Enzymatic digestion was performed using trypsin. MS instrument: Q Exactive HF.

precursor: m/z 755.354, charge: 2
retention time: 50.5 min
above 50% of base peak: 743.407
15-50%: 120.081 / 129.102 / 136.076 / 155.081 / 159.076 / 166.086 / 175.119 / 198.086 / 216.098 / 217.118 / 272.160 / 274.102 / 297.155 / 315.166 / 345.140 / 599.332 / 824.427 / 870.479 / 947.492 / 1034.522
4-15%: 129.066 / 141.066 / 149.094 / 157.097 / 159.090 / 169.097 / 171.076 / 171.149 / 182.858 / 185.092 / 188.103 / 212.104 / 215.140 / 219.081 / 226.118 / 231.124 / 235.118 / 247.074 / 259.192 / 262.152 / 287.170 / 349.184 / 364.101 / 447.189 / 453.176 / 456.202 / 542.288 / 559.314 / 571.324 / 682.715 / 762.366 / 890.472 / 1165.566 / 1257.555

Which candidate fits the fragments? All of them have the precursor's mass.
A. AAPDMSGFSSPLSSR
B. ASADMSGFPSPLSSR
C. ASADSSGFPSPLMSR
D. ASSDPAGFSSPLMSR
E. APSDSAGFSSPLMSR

It's B: ASADMSGFPSPLSSR.

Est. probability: 99%
Matched peaks:
m/z 120.08: immonium F
m/z 141.07: b2-H2O
m/z 159.08: b2
m/z 175.12: y1
m/z 212.10: b3-H2O
m/z 262.15: y2
m/z 274.10: internal-SAD
m/z 345.14: b4
m/z 349.18: y3
m/z 542.29: y5-NH3
m/z 559.31: y5
m/z 743.41: y7
m/z 890.47: y8
m/z 947.49: y9
m/z 1034.52: y10
m/z 1165.57: y11